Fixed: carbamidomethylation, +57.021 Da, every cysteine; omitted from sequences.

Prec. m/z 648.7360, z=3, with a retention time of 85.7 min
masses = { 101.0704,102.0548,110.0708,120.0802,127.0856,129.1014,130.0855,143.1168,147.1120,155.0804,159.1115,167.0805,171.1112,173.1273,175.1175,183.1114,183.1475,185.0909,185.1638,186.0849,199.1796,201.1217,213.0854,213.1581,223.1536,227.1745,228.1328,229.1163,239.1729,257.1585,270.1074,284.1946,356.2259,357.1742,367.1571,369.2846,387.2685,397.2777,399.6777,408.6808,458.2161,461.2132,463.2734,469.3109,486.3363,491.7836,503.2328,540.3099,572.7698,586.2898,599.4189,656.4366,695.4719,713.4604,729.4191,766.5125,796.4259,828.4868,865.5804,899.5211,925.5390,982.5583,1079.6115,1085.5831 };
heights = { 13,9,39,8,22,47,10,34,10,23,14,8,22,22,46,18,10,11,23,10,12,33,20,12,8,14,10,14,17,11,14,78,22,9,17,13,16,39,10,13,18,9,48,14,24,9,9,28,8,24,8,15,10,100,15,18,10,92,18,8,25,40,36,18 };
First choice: GLLLIKGAVPGPN[Deamidated]GGLVLVR 0.99
Modifications: deamidation on N13; Formula: C90H158N24O23; Error: -3.6 ppm; Share of listed intensity explained: 68%; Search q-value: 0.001; Source protein: Large ribosomal subunit protein uL3 (rplC, Q9L0E0); Species: Streptomyces coelicolor; Stretches of unproven order: G1-L2, I5-G7, L18-V19
Peaks accounted for: 127.0856: int(PG-CO) | 143.1168: a2 | 155.0804: int(PG) | 171.1112: b2 | 175.1175: y1 | 185.0909: int(PN[Deamidated]-CO) | 185.1638: int(LV-CO) | 199.1796: int(LL-CO) | 213.0854: int(PN[Deamidated]) | 213.1581: int(LV) | 227.1745: int(LL) | 228.1328: int(GAV) | 257.1585: y2-NH3 | 270.1074: int(GPN[Deamidated]) | 284.1946: b3 | 356.2259: int(KGAV) | 367.1571: int(PGPN[Deamidated]) | 369.2846: a4 | 387.2685: y3 | 397.2777: b4 | 463.2734: y9++ | 469.3109: y4-NH3 | 486.3363: y4 | 491.7836: y10++ | 540.3099: y11++ | 599.4189: y5 | 656.4366: y6 | 695.4719: b7 | 713.4604: y7 | 766.5125: b8 | 828.4868: y8 | 865.5804: b9 | 925.5390: y9 | 982.5583: y10 | 1079.6115: y11

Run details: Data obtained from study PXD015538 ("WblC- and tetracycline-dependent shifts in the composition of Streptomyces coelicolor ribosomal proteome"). Organism: Streptomyces coelicolor A3(2). The sample: strain: A3(2); material: 70S ribosome fraction; genotype: wild type; treatment: untreated. The protein sample was treated with trypsin for digestion. Fragmentation was carried out by HCD, with Q Exactive as the instrument.